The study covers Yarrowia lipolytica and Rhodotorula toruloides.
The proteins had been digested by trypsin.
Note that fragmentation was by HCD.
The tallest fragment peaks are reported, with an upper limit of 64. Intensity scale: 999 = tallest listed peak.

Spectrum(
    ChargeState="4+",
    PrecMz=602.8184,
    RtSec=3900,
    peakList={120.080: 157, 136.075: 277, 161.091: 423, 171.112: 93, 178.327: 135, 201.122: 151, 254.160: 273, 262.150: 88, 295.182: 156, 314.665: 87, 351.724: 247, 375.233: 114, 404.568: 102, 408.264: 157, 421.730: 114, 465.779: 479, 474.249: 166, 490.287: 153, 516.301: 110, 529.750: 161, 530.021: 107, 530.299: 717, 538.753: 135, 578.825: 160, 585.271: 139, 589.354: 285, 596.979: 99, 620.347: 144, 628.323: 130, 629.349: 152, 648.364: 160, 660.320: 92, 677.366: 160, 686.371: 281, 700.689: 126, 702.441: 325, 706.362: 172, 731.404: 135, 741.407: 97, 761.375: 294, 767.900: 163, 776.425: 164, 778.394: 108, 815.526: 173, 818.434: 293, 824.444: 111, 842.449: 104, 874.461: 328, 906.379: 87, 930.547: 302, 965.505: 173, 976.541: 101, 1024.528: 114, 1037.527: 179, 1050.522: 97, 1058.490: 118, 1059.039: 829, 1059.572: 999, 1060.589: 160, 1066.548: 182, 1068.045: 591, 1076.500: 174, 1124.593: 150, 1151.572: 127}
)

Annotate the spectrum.
136.075 is immonium Y; 161.091 is y2; 201.122 is int SL; 254.160 is b2; 295.182 is b5(2+); 351.724 is b6(2+); 408.264 is b7(2+); 465.779 is b8(2+); 490.287 is b4; 530.299 is b9(2+); 578.825 is b10(2+); 589.354 is b5; 620.347 is b11-H2O(2+); 629.349 is b11(2+); 677.366 is b12-H2O(2+); 686.371 is b12(2+); 702.441 is b6; 761.375 is y7; 767.900 is b13(2+); 815.526 is b7; 824.444 is b14(2+); 874.461 is y8; 930.547 is b8; 1024.528 is b17(2+); 1037.527 is y9; 1059.039 is b18-H2O(2+); 1068.045 is b18(2+); 1124.593 is b19(2+); 1151.572 is y10

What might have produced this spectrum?
RPHVVILDEPTNYLDRESLAA
Confidence: 99%

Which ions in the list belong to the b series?
b2, b4, b5, b6, b7, b8, b9, b10, b11, b12, b13, b14, b17, b18 and b19.